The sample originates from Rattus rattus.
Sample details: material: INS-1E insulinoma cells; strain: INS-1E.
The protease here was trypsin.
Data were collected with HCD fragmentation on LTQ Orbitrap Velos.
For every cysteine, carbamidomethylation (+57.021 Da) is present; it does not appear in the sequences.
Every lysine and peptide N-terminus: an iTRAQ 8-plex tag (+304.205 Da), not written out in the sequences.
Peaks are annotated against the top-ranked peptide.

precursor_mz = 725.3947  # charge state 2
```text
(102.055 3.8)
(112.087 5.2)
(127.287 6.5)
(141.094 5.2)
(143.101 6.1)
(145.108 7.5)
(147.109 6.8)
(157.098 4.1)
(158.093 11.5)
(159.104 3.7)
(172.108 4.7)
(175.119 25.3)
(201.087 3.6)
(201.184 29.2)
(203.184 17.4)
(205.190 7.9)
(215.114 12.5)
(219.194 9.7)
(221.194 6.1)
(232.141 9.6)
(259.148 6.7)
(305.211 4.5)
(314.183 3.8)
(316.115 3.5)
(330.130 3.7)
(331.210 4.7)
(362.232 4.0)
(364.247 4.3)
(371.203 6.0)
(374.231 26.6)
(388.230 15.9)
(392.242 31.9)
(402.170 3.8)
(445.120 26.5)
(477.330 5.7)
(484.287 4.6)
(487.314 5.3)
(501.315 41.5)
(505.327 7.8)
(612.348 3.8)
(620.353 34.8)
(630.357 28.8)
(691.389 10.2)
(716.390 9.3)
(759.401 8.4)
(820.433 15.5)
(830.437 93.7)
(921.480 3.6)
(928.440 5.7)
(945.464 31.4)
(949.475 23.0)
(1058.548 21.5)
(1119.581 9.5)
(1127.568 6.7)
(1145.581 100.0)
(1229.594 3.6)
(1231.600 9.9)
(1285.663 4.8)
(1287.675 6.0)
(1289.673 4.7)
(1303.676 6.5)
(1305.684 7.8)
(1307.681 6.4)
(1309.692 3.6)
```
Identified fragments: y1 +R 175.12 | y2 +G 232.14 | y3 +V 331.21 | y4 +G 388.23 | y5 +L 501.32 | y6 +E 630.36 | y7 +E 759.40 | y8 +A 830.44 | y9 +D 945.46 | y10 +I 1058.55 | b1 +S 392.24 | b2 +I 505.33 | b3 +D 620.35 | b4 +A 691.39 | b5 +E 820.43 | b6 +E 949.48 | b8 +LG 1119.58 | y1-17 158.09 | y2-17 215.11 | y3-17 314.18 | y4-17 371.20 | y5-17 484.29 | y6-18 612.35 | y9-17 928.44 | b2-18 487.31 | a1 364.25 | a2 477.33 | a6 921.48 | prec-18^2+ 716.39 | internal-GV 157.10 | internal-AE 201.09 | internal-DAE 316.12 | internal-AEE 330.13 | Imm-E 102.06 | Imm-R-17 112.09 | whole tag 305.21
Top candidate: SIDAEELGVGR
Conf.: very strong, 99%
Error: -2.0 ppm | Cleavages seen: 10 of 10 | Residues whose order the peaks leave open: none